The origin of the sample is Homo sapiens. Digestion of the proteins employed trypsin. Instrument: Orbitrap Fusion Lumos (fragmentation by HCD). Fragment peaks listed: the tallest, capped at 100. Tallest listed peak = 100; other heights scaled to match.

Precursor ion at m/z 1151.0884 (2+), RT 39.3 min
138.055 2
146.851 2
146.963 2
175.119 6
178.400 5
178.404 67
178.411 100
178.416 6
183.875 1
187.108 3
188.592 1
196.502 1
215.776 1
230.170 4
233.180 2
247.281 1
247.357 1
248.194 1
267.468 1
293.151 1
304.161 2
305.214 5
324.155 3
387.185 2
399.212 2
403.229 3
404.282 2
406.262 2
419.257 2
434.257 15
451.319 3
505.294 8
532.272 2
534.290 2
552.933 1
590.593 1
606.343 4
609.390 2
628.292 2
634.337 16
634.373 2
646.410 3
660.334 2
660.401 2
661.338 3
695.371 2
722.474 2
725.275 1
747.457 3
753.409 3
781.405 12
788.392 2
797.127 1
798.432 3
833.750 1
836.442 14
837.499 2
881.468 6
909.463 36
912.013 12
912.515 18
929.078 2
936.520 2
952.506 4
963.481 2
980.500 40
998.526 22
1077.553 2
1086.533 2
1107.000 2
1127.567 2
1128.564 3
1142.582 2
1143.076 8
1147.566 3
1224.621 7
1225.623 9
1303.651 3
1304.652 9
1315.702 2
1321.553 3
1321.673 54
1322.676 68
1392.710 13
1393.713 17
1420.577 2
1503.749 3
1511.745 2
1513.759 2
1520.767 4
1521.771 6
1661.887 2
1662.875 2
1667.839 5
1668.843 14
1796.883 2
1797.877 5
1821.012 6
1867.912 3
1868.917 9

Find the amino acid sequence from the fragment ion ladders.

Precursor m/z 1151.0884, charge 2+, neutral mass 2300.162 Da.

y-ion ladder, read starting at the C-terminus, from H2O plus a proton (19.018):
y1 175.119: +156.101 = R
y2 304.161: +129.042 = E
y3 403.229: +99.068 = V
y4 532.272: +129.043 = E
y5 660.334: +128.062 = Q
y6 788.392: +128.058 = Q
y8 998.526: +210.134 = a gap that could be L/I + P
y9 1127.567: +129.041 = E
y10 1224.621: +97.054 = P
y11 1321.673: +97.052 = P
y12 1392.710: +71.037 = A
y13 1520.767: +128.057 = Q
y14 1667.839: +147.072 = F
y15 1796.883: +129.044 = E
y16 1867.912: +71.029 = A
Last y ion to MH+: 433.26 = E with the terminal +304.21

The b ladder begins at 1.007 (a proton) and is read from the N-terminus:
b1 434.257: +433.250 = E with the terminal +304.21
b2 505.294: +71.037 = A
b3 634.337: +129.043 = E
b4 781.405: +147.068 = F
b5 909.463: +128.058 = Q
b6 980.500: +71.037 = A
b7 1077.553: +97.053 = P
b9 1303.651: +226.098 = a gap that could be E + P

Result: [TMTpro]-EAEFQAPPE<gap 210.134>QQEVER, incomplete where a mass is shown.

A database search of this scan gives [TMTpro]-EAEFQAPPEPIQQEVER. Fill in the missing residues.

Gap 210.134 -> PI (210.137)
Its calculated mass is 2300.161 Da, and the precursor gives 2300.162.

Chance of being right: 99%
Peak assignments: 1322.676 y11 iso1; 1321.673 y11; 980.500 b6; 909.463 b5; 998.526 y8; 1393.713 y12 iso1; 634.337 b3; 434.257 b1; 1392.710 y12; 781.405 b4; 1304.652 y11-NH3; 1225.623 y10 iso1; 505.294 b2; 1224.621 y10; 175.119 y1; 1521.771 y13 iso1; 881.468 a5; 305.214 intact tag; 1667.839 y14; 606.343 a3; 1520.767 y13; 952.506 a6; 753.409 a4; 1867.912 y16; 403.229 y3; 1503.749 y13-NH3; 661.338 y11++; 1303.651 b9; 324.155 int PPE; 406.262 a1; 1142.582 precursor-NH3++; 1077.553 b7; 1127.567 y9; 660.334 y5; 1796.883 y15; 788.392 y6; 304.161 y2; 532.272 y4; 963.481 b6-NH3; 695.371 int PIQQEV; 534.290 int PPEPI